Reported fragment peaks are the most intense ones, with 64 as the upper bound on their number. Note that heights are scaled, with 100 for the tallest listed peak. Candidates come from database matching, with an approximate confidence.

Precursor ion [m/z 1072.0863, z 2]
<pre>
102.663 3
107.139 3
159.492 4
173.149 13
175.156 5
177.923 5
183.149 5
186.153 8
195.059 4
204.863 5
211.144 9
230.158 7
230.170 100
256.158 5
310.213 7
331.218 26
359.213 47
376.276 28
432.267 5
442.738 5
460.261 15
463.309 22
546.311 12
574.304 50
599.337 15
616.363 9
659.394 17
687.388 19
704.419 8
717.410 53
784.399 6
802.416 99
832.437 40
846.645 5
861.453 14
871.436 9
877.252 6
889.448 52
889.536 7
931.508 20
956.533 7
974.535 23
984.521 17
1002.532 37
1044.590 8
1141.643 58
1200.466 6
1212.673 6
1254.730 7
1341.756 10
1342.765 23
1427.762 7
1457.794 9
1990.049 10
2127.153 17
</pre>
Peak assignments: 183.15 = int. LP-CO | 211.14 = int. LP | 230.17 = intact tag | 310.21 = int. PLV | 331.22 = a1 | 359.21 = b1 | 376.28 = y1 | 432.27 = a2 | 460.26 = b2 | 463.31 = y2 | 546.31 = a3 | 574.30 = b3 | 599.34 = y3-NH3 | 616.36 = y3 | 659.39 = a4 | 687.39 = b4 | 717.41 = y4 | 784.40 = b5-H2O | 802.42 = b5 | 832.44 = y5 | 861.45 = a6 | 871.44 = b6-H2O | 889.45 = b6 | 931.51 = y6 | 974.54 = a7 | 984.52 = b7-H2O | 1002.53 = b7 | 1044.59 = y7 | 1141.64 = y8 | 1212.67 = b9 | 1254.73 = y9 | 1341.76 = y10
Possible sequences:
* (tmt)-ETNLDSLPLVDTH(ox)SK(tmt) | good
Formula: C87[13C]8H157N21[15N]2O32 | Calculated mass: 2142.1574 Da | Precursor mass error: +0.3 ppm | Share of listed intensity explained: 83% | Bonds covered: 14 of 14 | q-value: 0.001

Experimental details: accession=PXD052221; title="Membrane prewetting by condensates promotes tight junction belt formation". This sample is of Canis lupus familiaris origin. Cleavage enzyme: trypsin. Spectra were acquired on Orbitrap Fusion Lumos.